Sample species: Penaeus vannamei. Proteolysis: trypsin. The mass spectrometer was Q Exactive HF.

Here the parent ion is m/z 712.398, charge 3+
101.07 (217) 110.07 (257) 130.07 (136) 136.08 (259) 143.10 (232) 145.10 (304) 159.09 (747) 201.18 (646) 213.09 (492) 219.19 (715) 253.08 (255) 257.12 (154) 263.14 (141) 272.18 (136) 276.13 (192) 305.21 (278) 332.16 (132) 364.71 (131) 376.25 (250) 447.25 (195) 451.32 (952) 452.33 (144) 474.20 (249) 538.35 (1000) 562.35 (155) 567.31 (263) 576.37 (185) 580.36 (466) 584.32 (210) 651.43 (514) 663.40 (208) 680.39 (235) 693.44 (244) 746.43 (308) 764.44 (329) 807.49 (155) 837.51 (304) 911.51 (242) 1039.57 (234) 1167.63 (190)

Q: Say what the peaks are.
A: [(451.32, "y1"), (538.35, "y2"), (651.43, "y3"), (837.51, "y4"), (376.25, "b1"), (576.37, "b3"), (663.40, "b4"), (764.44, "b5"), (911.51, "b6"), (1039.57, "b7"), (1167.63, "b8"), (746.43, "b5-H2O"), (257.12, "QQ internal"), (276.13, "FQ internal"), (101.07, "immonium Q"), (159.09, "immonium W"), (305.21, "intact tag")]

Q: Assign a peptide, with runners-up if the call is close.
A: [iTRAQ8plex]-ASLSTFQQMWISK[iTRAQ8plex] [0.99]

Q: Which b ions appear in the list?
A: b1, b3, b4, b5, b6, b7 and b8.

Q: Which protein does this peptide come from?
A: Tyrosine decarboxylase (A0A8F6U9R9), residues 751 to 763; it is shared, with other genes numbering 5.

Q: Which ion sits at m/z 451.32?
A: It is y1 at m/z 451.32: the last residue (K), charge 1+.